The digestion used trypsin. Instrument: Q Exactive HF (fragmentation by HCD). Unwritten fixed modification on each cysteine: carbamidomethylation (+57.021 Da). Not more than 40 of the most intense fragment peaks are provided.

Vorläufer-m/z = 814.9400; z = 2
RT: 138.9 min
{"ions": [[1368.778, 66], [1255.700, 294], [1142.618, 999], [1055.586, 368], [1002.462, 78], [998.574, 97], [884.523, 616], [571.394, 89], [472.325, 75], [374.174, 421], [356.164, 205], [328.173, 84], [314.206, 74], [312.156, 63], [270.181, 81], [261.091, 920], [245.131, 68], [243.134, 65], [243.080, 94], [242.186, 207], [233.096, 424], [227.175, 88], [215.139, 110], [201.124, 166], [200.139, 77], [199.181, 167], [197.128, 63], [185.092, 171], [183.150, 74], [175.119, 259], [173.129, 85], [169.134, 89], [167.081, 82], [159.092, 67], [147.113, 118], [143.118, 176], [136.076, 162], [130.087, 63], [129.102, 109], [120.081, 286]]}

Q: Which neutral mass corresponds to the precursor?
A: Result 1627.865 Da; calc: (m/z − 1.00728) × 2.

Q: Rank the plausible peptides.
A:
  EMLISGNPSEVALLR - confident, 99%

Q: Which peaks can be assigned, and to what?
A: 167.081: int. PS-H2O; 173.129: int. IS-CO; 175.119: y1; 185.092: int. PS; 199.181: int. LI-CO; 201.124: int. IS; 227.175: int. LI; 233.096: a2; 243.080: b2-H2O; 245.131: int. ML; 261.091: b2; 314.206: int. LIS; 356.164: b3-H2O; 374.174: b3; 472.325: y4; 571.394: y5; 884.523: y8; 998.574: y9; 1055.586: y10; 1142.618: y11; 1255.700: y12; 1368.778: y13

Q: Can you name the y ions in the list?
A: y1, y4, y5, y8, y9, y10, y11, y12 and y13.